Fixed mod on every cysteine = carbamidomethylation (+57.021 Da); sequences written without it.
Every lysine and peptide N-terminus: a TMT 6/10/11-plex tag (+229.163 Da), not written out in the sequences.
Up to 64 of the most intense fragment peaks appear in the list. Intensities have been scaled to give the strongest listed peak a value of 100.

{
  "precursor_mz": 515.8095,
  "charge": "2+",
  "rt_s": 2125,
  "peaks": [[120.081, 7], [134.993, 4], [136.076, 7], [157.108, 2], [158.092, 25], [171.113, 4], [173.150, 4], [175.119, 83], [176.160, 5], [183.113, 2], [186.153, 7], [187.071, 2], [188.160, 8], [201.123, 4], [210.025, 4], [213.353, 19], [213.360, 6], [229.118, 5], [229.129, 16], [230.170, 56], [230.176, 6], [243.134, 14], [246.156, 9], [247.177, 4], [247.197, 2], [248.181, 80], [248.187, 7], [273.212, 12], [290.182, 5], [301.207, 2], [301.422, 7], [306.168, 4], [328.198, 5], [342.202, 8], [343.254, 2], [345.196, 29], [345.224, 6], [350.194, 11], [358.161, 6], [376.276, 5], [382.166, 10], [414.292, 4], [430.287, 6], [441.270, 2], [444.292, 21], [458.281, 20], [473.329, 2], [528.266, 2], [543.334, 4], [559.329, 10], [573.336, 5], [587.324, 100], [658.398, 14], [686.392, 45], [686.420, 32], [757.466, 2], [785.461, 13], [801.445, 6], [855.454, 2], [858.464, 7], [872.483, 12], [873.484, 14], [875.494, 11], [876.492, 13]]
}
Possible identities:
  DLEVVAR - 0.99
Mods: only the fixed ones
Theoretical neutral mass: 1029.6021 Da
Precursor error: +2.2 ppm
Intensity explained: 63%
Neutral mass: 1029.604 Da
Matched peaks:
m/z 157.108: y1-H2O
m/z 158.092: y1-NH3
m/z 171.113: int VA
m/z 175.119: y1
m/z 201.123: int EV-CO
m/z 229.118: int EV
m/z 229.129: y2-NH3
m/z 230.170: tag ion
m/z 243.134: int LE
m/z 246.156: y2
m/z 328.198: y3-NH3
m/z 342.202: int LEV
m/z 345.196: b1
m/z 345.224: y3
m/z 430.287: a2
m/z 441.270: int LEVV
m/z 444.292: y4
m/z 458.281: b2
m/z 559.329: a3
m/z 573.336: y5
m/z 587.324: b3
m/z 658.398: a4
m/z 686.392: b4
m/z 686.420: y6
m/z 757.466: a5
m/z 785.461: b5

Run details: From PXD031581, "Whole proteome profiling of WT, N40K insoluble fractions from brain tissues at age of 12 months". Sample source (organism): Mus musculus. The sample: run type: fraction series; material: hippocampus; time: 12 months of age; extract: RIPA-insoluble fraction (8 M urea, 2% SDS); tmt mix: wild type and N40K transgenic; fraction: 29. Protease for the digest: trypsin. Tandem mass spectra were obtained on Q Exactive HF by means of HCD fragmentation.